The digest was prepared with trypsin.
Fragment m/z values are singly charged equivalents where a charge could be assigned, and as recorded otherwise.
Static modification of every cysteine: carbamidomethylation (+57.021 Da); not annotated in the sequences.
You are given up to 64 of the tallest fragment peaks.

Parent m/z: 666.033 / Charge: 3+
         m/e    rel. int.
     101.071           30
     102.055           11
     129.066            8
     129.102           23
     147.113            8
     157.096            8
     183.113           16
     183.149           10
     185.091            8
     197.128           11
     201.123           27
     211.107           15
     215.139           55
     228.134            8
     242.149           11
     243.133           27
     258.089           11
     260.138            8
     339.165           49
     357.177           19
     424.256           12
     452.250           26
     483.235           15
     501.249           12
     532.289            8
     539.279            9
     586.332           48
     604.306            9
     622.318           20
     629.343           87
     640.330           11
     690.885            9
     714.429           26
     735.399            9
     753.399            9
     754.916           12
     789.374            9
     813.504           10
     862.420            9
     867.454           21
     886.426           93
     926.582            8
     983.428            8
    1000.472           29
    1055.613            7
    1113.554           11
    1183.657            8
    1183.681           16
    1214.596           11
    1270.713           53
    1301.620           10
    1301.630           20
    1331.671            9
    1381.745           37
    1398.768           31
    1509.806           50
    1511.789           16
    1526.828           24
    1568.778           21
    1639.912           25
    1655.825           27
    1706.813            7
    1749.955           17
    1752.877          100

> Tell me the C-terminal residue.
Lysine, symbol K.

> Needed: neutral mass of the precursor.
1995.077 Da = 3 × (m/z − 1.00728).

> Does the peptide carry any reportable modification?
No modifications to list.

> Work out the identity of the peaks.
- 101.071: immonium Q
- 102.055: a1
- 129.102: y1-H2O
- 147.113: y1
- 201.123: a2
- 211.107: b2-H2O
- 339.165: b3-H2O
- 357.177: b3
- 452.250: b4-H2O
- 690.885: y14-H2O^2
- 714.429: y7
- 754.916: y15-H2O^2
- 926.582: y9
- 1055.613: y10
- 1183.681: y12
- 1270.713: y13
- 1381.745: y14-NH3
- 1398.768: y14
- 1509.806: y15-NH3
- 1526.828: y15
- 1639.912: y16
- 1749.955: y17-H2O

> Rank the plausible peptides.
EVQLQQSGAELVRPGASVK - very high

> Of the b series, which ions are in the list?
b3.

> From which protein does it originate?
Immunoglobulin heavy variable 14-4 (Ighv14-4, A0A0A6YVR1), residues 20 to 38; the same sequence is also encoded elsewhere (other genes: 2).